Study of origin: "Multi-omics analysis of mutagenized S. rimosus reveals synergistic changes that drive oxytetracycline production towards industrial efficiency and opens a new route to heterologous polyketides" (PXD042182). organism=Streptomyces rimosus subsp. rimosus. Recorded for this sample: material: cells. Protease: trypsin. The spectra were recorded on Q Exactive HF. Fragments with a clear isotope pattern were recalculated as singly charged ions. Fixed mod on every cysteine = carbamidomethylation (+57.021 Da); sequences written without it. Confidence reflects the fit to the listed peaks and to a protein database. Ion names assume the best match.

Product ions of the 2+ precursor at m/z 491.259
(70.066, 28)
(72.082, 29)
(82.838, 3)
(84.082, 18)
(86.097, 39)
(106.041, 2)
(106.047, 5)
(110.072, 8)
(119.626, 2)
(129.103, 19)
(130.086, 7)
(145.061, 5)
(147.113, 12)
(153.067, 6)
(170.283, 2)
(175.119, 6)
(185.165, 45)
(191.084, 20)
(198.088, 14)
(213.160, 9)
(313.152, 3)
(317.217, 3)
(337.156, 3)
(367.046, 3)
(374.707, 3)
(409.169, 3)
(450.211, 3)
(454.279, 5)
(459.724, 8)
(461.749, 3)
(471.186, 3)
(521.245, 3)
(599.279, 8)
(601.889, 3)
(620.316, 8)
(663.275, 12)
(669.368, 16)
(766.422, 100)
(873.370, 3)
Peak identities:
147.113  y1 +K
317.217  y3 +AV
454.279  y4 +H
669.368  y7 +GGT
766.422  y8 +P
145.061  b2 +GS
313.152  b4 +AP
129.103  y1-H2O
130.086  y1-NH3
374.707  y8-H2O 2+
198.088  b3-H2O
450.211  int. PGGTH
521.245  int. PGGTHA
70.066  imm. P
72.082  imm. V
84.082  imm. K-NH3
110.072  imm. H
Candidates, best first:
1. GSAPGGTHAVK | 0.99
Modifications: none
Elemental formula: C41H68N14O14
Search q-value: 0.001
From protein: LPXTG cell wall anchor domain-containing protein (SRIMR7_14800, A0ABY3Z0B5)
Protein's organism: Streptomyces rimosus